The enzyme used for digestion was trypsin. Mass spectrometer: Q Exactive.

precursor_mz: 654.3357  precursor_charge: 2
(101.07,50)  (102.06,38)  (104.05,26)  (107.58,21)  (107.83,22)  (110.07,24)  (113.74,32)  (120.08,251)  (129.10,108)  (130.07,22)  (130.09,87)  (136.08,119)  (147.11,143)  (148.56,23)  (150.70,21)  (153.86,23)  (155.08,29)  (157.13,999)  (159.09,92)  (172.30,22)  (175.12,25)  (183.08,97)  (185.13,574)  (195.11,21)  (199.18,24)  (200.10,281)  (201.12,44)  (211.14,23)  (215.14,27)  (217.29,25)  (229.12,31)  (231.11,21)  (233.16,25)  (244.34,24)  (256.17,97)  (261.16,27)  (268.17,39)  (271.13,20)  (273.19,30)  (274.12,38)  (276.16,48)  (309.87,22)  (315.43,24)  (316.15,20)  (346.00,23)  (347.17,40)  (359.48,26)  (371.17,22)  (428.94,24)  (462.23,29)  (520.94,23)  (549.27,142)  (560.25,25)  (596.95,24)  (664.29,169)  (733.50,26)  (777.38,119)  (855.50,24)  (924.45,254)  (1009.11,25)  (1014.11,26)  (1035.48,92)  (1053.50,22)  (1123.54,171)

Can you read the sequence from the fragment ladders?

At charge 2+, a precursor m/z of 654.3357 gives a neutral mass of 1306.657 Da.

y series (read from the C-terminus; start 19.018, water plus a proton):
y1 147.11: +128.09 = K
y2 276.16: +129.05 = E
y3 462.23: +186.07 = W
y4 549.27: +87.04 = S
y5 664.29: +115.02 = D
y6 777.38: +113.09 = L/I
y7 924.45: +147.07 = F
y9 1123.54: +199.09 = possibly A + Q
Last y -> MH+ (whole peptide): 184.12 = possibly A + L/I

The b series goes from the N-terminus, and its starting value is a proton (1.007):
b2 185.13: +184.12 = possibly A + L/I
b3 256.17: +71.04 = A

b 256.17 plus y 924.45 differs from the neutral mass plus two protons by 128.05 = Q

These singly charged ions give only part of the sequence: (184.12 Da)AQFLDSWEK. Mass does not tell L from I, so L stands for either.

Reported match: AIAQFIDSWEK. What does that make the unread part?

The gap of 184.12 is AI, calculated 184.121.
The whole peptide comes to 1306.656 Da, against 1306.657 measured.

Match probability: 99%
Fragment matches: y1 147.11, y2 276.16, y3 462.23, y4 549.27, y5 664.29, y6 777.38, y7 924.45, y9 1123.54, b2 185.13, b3 256.17, y1-H2O 129.10, y1-NH3 130.09, y8-NH3 1035.48, a2 157.13, AQ internal 200.10, ID-CO internal 201.12, ID internal 229.12, FI-CO internal 233.16, FI internal 261.16, SW internal 274.12, IDS internal 316.15, AQF internal 347.17, imm. Q 101.07, imm. E 102.06, imm. F 120.08, imm. W 159.09